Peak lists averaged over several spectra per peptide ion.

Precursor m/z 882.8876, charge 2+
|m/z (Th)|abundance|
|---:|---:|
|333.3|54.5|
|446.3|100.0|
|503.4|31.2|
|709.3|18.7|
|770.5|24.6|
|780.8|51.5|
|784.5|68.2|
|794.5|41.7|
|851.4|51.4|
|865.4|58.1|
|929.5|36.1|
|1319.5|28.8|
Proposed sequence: GMQEFDQAM(+15.99)QHLEGK (likely, 65%) / GM(+15.99)QEFDQAMQHLEGK (unlikely, 20%)
Positional isomers that this scan does not fully resolve.
Peak labels (top candidate): [(333.3, "y3"), (446.3, "y4 or b4"), (929.5, "y8"), (1319.5, "b11 or y11")]

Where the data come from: The sample was taken from Zea mays. Tandem mass spectra were obtained by HCD. Low-resolution MS/MS; allow 0.5 m/z on fragment masses.